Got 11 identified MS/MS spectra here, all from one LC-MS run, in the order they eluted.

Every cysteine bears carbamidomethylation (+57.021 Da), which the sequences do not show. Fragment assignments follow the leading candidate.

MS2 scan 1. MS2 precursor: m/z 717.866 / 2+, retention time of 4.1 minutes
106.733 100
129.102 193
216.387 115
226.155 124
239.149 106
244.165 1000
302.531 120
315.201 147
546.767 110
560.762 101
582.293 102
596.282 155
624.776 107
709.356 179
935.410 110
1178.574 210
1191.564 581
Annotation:
- y(2), 244.165
- y(3), 315.201
- y(6), 709.356
- y(11), 1178.574
- b(10)++, 560.762
- b(11), 1191.564
- b(11)++, 596.282
- y(1)-H2O, 129.102
- y(2)-H2O, 226.155
- b(2)-H2O, 239.149
Candidate peptides:
1. KQFGGHAEQHAPK | good
Mods: none
Molecular formula: C63H95N21O18
Theoretical neutral mass: 1433.7164 Da
Bond coverage: 4 of 12
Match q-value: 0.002

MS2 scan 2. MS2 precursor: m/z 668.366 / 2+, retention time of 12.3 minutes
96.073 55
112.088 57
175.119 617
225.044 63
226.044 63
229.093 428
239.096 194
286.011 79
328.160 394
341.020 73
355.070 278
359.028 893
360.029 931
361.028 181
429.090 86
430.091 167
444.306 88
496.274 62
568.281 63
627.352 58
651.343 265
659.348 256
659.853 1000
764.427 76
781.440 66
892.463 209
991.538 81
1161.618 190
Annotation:
- y(1), 175.119
- y(3), 444.306
- y(6), 781.440
- b(2), 229.093
- b(3), 328.160
- b(10), 1161.618
- y(5)-NH3, 627.352
- y(6)-NH3, 764.427
- y(7)-NH3, 892.463
- y(8)-NH3, 991.538
- y(8)-NH3++, 496.274
- precursor-NH3++, 659.853
- R-NH3 immonium, 112.088
Candidate peptides:
1. NNVVQHAELRR | firm
Mods: none
Molecular formula: C55H94N22O17
Theoretical neutral mass: 1334.7167 Da
Bond coverage: 5 of 10
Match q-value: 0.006

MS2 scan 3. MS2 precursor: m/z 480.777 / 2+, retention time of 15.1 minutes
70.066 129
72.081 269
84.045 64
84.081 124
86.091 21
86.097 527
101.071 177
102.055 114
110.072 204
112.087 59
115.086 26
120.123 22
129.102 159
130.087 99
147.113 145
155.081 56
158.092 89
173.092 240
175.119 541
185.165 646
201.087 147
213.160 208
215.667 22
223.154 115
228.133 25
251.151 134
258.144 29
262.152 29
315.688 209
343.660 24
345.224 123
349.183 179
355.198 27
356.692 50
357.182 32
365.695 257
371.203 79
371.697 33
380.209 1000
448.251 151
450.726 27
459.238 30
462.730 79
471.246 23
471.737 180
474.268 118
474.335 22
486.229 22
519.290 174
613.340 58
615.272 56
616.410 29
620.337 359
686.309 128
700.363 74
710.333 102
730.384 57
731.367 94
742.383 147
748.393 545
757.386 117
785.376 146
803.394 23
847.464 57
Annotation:
- y(1), 175.119
- y(2), 262.152
- y(3), 349.183
- y(4), 448.251
- y(5), 519.290
- y(6), 620.337
- y(7), 748.393
- y(8), 847.464
- b(2), 213.160
- y(1)-NH3, 158.092
- y(7)-H2O, 730.384
- y(7)-NH3, 731.367
- y(7)-H2O++, 365.695
- a(2), 185.165
- int. TA-H2O, 155.081
- int. TA, 173.092
- int. VQ, 228.133
- int. AVS, 258.144
- V immonium, 72.081
- Q-NH3 immonium, 84.045
- L/I immonium, 86.097
- Q immonium, 101.071
- R-NH3 immonium, 112.087
Candidate peptides:
1. IVQTAVSSR | firm
Mods: none
Molecular formula: C40H73N13O14
Theoretical neutral mass: 959.5400 Da
Bond coverage: 8 of 8
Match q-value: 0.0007

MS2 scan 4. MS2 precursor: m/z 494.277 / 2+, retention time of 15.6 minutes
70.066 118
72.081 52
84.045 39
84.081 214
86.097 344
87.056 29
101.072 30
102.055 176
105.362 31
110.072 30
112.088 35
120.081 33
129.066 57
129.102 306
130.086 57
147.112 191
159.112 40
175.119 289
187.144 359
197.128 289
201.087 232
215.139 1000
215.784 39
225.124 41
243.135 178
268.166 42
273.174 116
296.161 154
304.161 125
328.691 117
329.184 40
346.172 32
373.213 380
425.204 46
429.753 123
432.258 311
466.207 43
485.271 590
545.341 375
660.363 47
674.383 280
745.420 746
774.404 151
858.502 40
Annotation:
- y(1), 175.119
- y(2), 304.161
- y(3), 432.258
- y(4), 545.341
- y(4)++, 273.174
- y(5), 674.383
- y(6), 745.420
- y(6)++, 373.213
- y(7), 858.502
- y(7)++, 429.753
- b(2), 243.135
- y(5)-H2O++, 328.691
- y(5)-NH3++, 329.184
- b(2)-H2O, 225.124
- b(3)-H2O, 296.161
- b(4)-H2O, 425.204
- a(1), 102.055
- a(2), 215.139
- precursor-H2O++, 485.271
- int. AE, 201.087
- E-H2O immonium, 84.045
- K-NH3 immonium, 84.081
- L/I immonium, 86.097
- R-NH3 immonium, 112.088
Candidate peptides:
1. EIAEIKER | firm
Mods: none
Molecular formula: C42H74N12O15
Theoretical neutral mass: 986.5397 Da
Bond coverage: 7 of 7
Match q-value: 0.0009

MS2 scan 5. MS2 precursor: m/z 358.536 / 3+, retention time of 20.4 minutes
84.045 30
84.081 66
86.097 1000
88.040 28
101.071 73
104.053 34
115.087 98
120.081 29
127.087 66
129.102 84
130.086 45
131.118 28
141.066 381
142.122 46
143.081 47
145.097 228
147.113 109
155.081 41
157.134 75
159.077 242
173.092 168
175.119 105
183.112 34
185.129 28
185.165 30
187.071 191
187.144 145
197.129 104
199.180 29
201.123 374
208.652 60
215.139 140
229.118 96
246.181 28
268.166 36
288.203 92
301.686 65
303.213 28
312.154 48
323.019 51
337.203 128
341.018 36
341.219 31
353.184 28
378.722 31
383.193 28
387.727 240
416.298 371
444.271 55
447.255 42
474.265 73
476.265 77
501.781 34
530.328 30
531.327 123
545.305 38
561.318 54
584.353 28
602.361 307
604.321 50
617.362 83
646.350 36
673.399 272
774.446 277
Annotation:
- y(1), 147.113
- y(2), 303.213
- y(3), 416.298
- y(3)++, 208.652
- y(4), 531.327
- y(5), 602.361
- y(5)++, 301.686
- y(6), 673.399
- y(6)++, 337.203
- y(7), 774.446
- y(7)++, 387.727
- y(8)++, 444.271
- y(9)++, 501.781
- b(2), 187.071
- y(1)-H2O, 129.102
- y(1)-NH3, 130.086
- y(5)-H2O, 584.353
- y(7)-H2O++, 378.722
- b(4)-H2O, 383.193
- a(2), 159.077
- int. AA-CO, 115.087
- int. AA, 143.081
- int. TA-CO, 145.097
- int. TA-H2O, 155.081
- int. TA, 173.092
- int. IT-CO, 187.144
- int. IT-H2O, 197.129
- int. DI-CO, 201.123
- int. IT, 215.139
- int. DI, 229.118
- K-NH3 immonium, 84.081
- L/I immonium, 86.097
- D immonium, 88.040
Candidate peptides:
1. ADITAADIRK | firm
Mods: none
Molecular formula: C45H80N14O16
Theoretical neutral mass: 1072.5877 Da
Bond coverage: 9 of 9
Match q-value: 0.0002

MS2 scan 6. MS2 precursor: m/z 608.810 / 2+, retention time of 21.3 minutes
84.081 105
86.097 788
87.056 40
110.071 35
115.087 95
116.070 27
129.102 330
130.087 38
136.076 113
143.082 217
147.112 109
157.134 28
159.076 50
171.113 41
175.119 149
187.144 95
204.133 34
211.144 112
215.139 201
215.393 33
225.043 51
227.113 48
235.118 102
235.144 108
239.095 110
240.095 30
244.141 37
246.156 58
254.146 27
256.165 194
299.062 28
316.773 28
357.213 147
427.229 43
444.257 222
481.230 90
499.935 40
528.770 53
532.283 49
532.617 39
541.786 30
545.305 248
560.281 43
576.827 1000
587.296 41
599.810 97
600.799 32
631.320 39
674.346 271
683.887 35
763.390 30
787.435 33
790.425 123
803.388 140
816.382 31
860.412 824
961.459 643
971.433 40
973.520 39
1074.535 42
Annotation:
- y(1), 175.119
- y(2), 246.156
- y(4), 444.257
- y(5), 545.305
- y(6), 674.346
- y(7), 803.388
- y(8), 860.412
- y(9), 961.459
- y(9)++, 481.230
- y(10), 1074.535
- b(2), 143.082
- b(3), 256.165
- b(4), 357.213
- y(4)-NH3, 427.229
- y(10)-H2O++, 528.770
- a(2), 115.087
- precursor-H2O++, 599.810
- int. TG, 159.076
- int. LT-CO, 187.144
- int. LT, 215.139
- L/I immonium, 86.097
Candidate peptides:
1. AALTGEETPTAR | firm
Mods: none
Molecular formula: C50H85N15O20
Theoretical neutral mass: 1215.6095 Da
Bond coverage: 9 of 11
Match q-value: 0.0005

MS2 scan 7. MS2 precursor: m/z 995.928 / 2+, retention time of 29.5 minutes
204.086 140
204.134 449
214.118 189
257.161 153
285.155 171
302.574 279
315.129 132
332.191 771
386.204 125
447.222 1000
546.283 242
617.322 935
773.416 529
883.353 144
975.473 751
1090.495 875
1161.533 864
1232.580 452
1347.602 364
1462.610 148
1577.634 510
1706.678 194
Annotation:
- y(2), 204.134
- y(4), 332.191
- y(5), 447.222
- y(6), 546.283
- y(7), 617.322
- y(9), 773.416
- y(11), 975.473
- y(12), 1090.495
- y(13), 1161.533
- y(14), 1232.580
- y(15), 1347.602
- y(16), 1462.610
- y(17), 1577.634
- y(18), 1706.678
- b(3), 214.118
- b(4), 285.155
- y(3)-H2O, 257.161
- b(10)-H2O, 883.353
Candidate peptides:
1. GVGAEDDDAADSDGVAVDGAGK | firm
Mods: none
Molecular formula: C78H123N23O38
Theoretical neutral mass: 1989.8399 Da
Bond coverage: 15 of 21
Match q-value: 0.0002

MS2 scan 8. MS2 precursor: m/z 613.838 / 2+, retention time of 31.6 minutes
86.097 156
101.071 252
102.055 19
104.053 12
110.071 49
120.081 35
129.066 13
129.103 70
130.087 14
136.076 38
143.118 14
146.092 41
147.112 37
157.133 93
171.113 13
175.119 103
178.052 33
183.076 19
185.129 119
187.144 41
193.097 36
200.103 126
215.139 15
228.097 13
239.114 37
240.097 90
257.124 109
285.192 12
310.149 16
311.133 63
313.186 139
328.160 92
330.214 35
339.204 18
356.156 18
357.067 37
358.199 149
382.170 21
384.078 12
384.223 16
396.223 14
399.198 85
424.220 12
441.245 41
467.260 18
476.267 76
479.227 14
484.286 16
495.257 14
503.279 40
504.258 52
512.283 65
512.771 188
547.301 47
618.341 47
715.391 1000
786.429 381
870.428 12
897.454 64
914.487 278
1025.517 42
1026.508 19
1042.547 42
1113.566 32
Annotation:
- y(1), 175.119
- y(4), 476.267
- y(5), 547.301
- y(6), 618.341
- y(7), 715.391
- y(7)++, 358.199
- y(8), 786.429
- y(9), 914.487
- y(10), 1042.547
- b(2), 185.129
- b(3), 313.186
- b(4), 441.245
- b(5), 512.283
- y(9)-NH3, 897.454
- y(10)-NH3, 1025.517
- b(4)-NH3, 424.220
- b(5)-NH3, 495.257
- a(2), 157.133
- a(3), 285.192
- a(5), 484.286
- int. AG, 129.066
- int. AQ, 200.103
- int. QQ, 257.124
- int. AQQ, 328.160
- int. AQQA, 399.198
- L/I immonium, 86.097
- Q immonium, 101.071
- M immonium, 104.053
Candidate peptides:
1. IAQQAPAAGMLR | firm
Mods: none
Molecular formula: C52H91N17O15S
Theoretical neutral mass: 1225.6601 Da
Bond coverage: 8 of 11
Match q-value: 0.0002

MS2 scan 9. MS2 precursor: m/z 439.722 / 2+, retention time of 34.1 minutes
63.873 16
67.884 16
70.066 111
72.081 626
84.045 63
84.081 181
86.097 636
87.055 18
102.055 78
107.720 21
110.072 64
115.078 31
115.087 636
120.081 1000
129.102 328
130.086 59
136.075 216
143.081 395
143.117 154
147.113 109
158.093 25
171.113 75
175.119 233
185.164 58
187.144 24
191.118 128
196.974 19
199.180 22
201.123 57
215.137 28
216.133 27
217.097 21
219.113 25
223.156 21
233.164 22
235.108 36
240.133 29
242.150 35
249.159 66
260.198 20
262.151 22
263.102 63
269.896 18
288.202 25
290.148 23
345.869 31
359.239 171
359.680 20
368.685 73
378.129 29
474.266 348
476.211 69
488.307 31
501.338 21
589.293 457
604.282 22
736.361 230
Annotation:
- y(1), 175.119
- y(2), 288.202
- y(3), 359.239
- y(4), 474.266
- y(5), 589.293
- y(6), 736.361
- y(6)++, 368.685
- b(2), 143.081
- b(3), 290.148
- y(1)-NH3, 158.093
- y(6)-H2O++, 359.680
- a(2), 115.087
- int. AF-CO, 191.118
- int. AF, 219.113
- int. FD-CO, 235.108
- int. FD, 263.102
- int. FDD, 378.129
- L/I immonium, 86.097
- F immonium, 120.081
Candidate peptides:
1. AAFDDALR | firm
Mods: none
Molecular formula: C38H59N11O13
Theoretical neutral mass: 877.4294 Da
Bond coverage: 6 of 7
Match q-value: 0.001

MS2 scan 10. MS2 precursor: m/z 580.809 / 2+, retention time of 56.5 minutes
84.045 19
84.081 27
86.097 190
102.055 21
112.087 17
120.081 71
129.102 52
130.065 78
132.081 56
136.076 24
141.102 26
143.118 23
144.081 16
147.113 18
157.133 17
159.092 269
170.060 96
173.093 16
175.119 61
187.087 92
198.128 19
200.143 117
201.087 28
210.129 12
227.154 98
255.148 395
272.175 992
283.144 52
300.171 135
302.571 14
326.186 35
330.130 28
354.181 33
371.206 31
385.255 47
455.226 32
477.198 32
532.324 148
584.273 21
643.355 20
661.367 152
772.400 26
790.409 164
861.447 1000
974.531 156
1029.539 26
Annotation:
- y(1), 175.119
- y(2), 272.175
- y(3), 385.255
- y(4), 532.324
- y(5), 661.367
- y(6), 790.409
- y(7), 861.447
- y(8), 974.531
- b(2), 300.171
- b(3), 371.206
- y(2)-NH3, 255.148
- y(5)-H2O, 643.355
- y(6)-H2O, 772.400
- int. AE-CO, 173.093
- int. AE, 201.087
- int. AEE, 330.130
- int. AEEF, 477.198
- E-H2O immonium, 84.045
- L/I immonium, 86.097
- E immonium, 102.055
- R-NH3 immonium, 112.087
- F immonium, 120.081
- W immonium, 159.092
Candidate peptides:
1. WIAEEFIPR | firm
Mods: none
Molecular formula: C56H81N13O14
Theoretical neutral mass: 1159.6026 Da
Bond coverage: 8 of 8
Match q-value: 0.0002

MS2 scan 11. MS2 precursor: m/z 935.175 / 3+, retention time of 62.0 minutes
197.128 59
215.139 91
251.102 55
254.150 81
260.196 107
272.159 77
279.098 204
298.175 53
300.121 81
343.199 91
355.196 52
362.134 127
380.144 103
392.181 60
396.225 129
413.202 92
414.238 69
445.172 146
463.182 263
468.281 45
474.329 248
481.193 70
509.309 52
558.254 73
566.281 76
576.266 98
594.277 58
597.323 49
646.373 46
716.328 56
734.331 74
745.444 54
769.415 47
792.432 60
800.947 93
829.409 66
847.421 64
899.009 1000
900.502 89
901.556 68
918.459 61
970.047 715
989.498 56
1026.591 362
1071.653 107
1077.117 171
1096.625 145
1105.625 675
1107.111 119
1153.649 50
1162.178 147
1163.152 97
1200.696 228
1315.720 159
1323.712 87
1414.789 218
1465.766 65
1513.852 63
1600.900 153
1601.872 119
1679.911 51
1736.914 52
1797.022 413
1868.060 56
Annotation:
- y(2), 260.196
- y(4), 474.329
- y(6), 646.373
- y(7), 745.444
- y(8), 901.556
- y(10), 1071.653
- y(11), 1200.696
- y(12), 1315.720
- y(13), 1414.789
- y(14), 1513.852
- y(15), 1600.900
- y(15)++, 800.947
- y(17), 1797.022
- y(17)++, 899.009
- y(18), 1868.060
- y(19)++, 970.047
- y(20)++, 1026.591
- y(21)++, 1077.117
- y(22)++, 1105.625
- y(23)++, 1162.178
- b(2), 279.098
- b(3), 380.144
- b(4), 481.193
- b(5), 594.277
- y(15)-NH3++, 792.432
- y(22)-H2O++, 1096.625
- y(23)-NH3++, 1153.649
- b(3)-H2O, 362.134
- b(4)-H2O, 463.182
- b(5)-H2O, 576.266
- b(7)-H2O, 734.331
- b(8)-H2O, 847.421
- b(9)-H2O, 918.459
- b(10)-H2O, 989.498
- a(2), 251.102
- a(5), 566.281
- int. PV, 197.128
- int. TL, 215.139
- int. TLG-H2O, 254.150
- int. TLG, 272.159
- int. GTLA, 343.199
- int. APVS, 355.196
- int. PVSVVD, 597.323
Candidate peptides:
1. YDTTLGTLAAPVSVVDEGIRVGDTLIK | firm
Mods: none
Molecular formula: C124H207N31O42
Theoretical neutral mass: 2802.5015 Da
Bond coverage: 20 of 26
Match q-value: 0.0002

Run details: The sample originates from Frankia alni. Digestion: trypsin. Instrument = Q Exactive HF.